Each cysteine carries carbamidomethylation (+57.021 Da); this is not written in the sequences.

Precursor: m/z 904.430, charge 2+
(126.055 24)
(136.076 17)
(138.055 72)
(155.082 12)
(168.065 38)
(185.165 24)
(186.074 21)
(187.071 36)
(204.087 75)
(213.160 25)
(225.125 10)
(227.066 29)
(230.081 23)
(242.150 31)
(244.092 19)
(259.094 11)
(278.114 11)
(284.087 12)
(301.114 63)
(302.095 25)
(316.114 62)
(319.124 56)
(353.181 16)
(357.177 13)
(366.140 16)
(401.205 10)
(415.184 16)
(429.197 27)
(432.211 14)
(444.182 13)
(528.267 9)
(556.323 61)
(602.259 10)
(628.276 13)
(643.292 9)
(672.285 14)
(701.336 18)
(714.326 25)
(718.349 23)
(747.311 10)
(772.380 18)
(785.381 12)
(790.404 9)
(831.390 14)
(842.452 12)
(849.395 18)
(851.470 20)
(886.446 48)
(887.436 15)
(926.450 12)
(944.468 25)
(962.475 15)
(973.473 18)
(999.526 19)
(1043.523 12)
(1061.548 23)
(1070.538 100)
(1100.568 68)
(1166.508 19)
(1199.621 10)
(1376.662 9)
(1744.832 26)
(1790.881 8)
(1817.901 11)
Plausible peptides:
1. IVTSSGSSATAVGEEIQDG	fairly confident, 90%
Modifications: none
Molecular formula: C73H122N20O33
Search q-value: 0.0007
Peptide ends: one end was not made by the enzyme
Peak annotations: a2 at 185.165, b2 at 213.160, y3-H2O at 301.114, y3-NH3 at 302.095, int. GEE at 316.114, y3 at 319.124, int. IQD at 357.177, y4-NH3 at 415.184, int. GEEI at 429.197, y4 at 432.211, y6-H2O at 672.285, b8-H2O at 701.336, y7 at 747.311, b9-H2O at 772.380, b9 at 790.404, b11-H2O at 944.468, b11 at 962.475, b12-H2O at 1043.523, b12 at 1061.548, b13-H2O at 1100.568, b15 at 1376.662

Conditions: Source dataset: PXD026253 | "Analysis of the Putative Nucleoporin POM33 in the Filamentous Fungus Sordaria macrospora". Species sampled: Sordaria macrospora. Proteolytic enzyme: trypsin. Instrument | Q Exactive HF. Fragment peaks have been charge-reduced to 1+ wherever their charge could be determined.